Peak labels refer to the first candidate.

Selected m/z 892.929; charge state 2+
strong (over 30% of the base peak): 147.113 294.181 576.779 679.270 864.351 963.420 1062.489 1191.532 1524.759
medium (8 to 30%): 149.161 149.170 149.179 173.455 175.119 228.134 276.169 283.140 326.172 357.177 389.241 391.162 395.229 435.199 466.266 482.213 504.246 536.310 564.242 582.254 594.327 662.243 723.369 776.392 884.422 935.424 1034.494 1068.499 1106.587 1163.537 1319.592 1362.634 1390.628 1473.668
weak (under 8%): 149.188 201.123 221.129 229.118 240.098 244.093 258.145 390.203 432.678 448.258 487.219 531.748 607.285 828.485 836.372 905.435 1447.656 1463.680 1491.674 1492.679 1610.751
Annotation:
147.113: y1 +K
294.181: y2 +F
395.229: y3 +T
466.266: y4 +A
594.327: y5 +Q
723.369: y6 +E
1106.587: y10
435.199: b3 +RYD
564.242: b4 +E
679.270: b5 +N[+0.9840]
864.351: b7 +GQ
432.678: b7 2+
963.420: b8 +V
482.213: b8 2+
1062.489: b9 +V
531.748: b9 2+
1191.532: b10 +E
1319.592: b11 +Q
1390.628: b12 +A
1491.674: b13 +T
448.258: y4-H2O
1610.751: y14-H2O
662.243: b5-NH3
1473.668: b13-H2O
935.424: a8
1034.494: a9
1163.537: a10
1362.634: a12
1463.680: a13
884.422: p-NH3 2+
201.123: internal VE-CO
228.134: internal QV
229.118: internal VE
357.177: internal VEQ
1492.679: b13 isotope
Top hit: RYDEN[+0.9840]GQVVEQATFK (prob. 99%)
Molecular formula: C77H117N21O28; Calculated monoisotopic mass: 1783.8377 Da; Observed mass: 1783.843 Da

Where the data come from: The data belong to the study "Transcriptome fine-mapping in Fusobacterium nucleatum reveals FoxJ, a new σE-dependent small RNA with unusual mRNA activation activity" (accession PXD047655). Taxonomy: Fusobacterium nucleatum subsp. nucleatum ATCC 23726. Sample conditions: strain: ATCC 23726; material: cells; genome: NZ_CP028109.1. Peptides were produced with trypsin as the protease. Precursors were fragmented using HCD; instrument: Orbitrap Fusion.